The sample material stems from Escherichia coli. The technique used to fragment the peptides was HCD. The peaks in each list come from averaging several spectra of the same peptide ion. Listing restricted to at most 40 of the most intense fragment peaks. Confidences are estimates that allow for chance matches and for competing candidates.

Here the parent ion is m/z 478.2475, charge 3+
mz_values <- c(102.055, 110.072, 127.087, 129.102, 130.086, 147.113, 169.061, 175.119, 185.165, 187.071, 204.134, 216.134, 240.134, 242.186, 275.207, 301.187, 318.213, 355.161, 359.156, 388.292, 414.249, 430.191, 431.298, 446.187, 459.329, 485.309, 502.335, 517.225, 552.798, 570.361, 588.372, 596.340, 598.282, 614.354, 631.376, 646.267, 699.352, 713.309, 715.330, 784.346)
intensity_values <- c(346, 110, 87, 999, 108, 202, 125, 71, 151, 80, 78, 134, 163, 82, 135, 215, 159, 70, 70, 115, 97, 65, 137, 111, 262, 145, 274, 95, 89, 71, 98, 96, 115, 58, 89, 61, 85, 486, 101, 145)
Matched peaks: 147.113 = y1+ +K; 318.213 = y2+ +K(carb); 431.298 = y3+ +L; 502.335 = y4+ +A; 631.376 = y5+ +E; 187.071 = b2+ +EG; 129.102 = y1-H2O+; 130.086 = y1-NH3+; 301.187 = y2-NH3+; 485.309 = y4-NH3+; 614.354 = y5-NH3+; 169.061 = b2-H2O+; 355.161 = b4-H2O+; 598.282 = b6-H2O+; 713.309 = b7-H2O+; 784.346 = b8-H2O+; 102.055 = a1+; 216.134 = int SK; 359.156 = int KDD; 430.191 = int KDDA; 446.187 = int SKDD
Peptide: EGVSKDDAEALK(carb)K, confident, 98%
PTMs: carbamylation on K12 | Chemical formula: C59H101N17O24 | Theoretical neutral mass: 1431.7205 Da